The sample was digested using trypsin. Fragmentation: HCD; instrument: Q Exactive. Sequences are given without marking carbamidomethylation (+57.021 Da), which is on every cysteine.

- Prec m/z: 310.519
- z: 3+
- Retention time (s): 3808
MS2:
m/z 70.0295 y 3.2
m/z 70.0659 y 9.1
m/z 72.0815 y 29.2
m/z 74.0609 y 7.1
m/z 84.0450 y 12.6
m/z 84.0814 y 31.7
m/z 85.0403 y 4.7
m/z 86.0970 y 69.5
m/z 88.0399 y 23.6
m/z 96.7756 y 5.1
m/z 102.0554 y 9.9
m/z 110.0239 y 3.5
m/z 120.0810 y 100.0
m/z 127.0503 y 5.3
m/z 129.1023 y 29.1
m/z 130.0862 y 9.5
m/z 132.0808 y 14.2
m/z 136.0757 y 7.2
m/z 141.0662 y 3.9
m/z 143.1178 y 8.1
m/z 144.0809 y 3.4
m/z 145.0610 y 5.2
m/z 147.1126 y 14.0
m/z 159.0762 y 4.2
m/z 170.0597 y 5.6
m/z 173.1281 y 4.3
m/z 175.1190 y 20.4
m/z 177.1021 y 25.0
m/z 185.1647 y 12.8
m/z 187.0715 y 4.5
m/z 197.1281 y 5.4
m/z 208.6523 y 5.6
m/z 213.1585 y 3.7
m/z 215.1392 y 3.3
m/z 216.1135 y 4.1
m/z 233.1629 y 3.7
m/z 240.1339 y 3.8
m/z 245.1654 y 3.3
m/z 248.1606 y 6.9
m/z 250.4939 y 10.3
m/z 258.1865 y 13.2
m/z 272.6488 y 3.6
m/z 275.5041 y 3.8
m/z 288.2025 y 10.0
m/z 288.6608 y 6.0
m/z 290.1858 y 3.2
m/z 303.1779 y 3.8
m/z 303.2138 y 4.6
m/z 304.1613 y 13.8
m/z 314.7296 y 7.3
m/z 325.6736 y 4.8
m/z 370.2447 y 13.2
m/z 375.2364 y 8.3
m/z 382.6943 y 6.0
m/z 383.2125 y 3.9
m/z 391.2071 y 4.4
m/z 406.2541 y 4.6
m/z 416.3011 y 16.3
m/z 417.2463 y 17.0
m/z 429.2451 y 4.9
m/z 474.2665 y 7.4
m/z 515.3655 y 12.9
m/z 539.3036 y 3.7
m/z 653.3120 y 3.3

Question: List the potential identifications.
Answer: DGIEVIRK
Reliability: very likely
Other possibilities: -

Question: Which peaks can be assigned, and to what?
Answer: imm V 72.0815, y_1 2+ 74.0609, imm E-H2O 84.0450, imm K-NH3 84.0814, imm L/I 86.0970, a_1 88.0399, imm E 102.0554, y_1-H2O 129.1023, y_1-NH3 130.0862, a_2 145.0610, y_1 147.1126, y_3 2+ 208.6523, y_4 2+ 258.1865, y_2 303.2138, y_6-H2O 2+ 370.2447, b_7-H2O 2+ 383.2125, y_3 416.3011, y_4 515.3655

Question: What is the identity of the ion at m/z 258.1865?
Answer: The identity of the m/z 258.1865 peak is y_4 2+: the last 4 residues (VIRK), charge 2+.

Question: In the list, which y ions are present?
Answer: y1, y2, y3 and y4.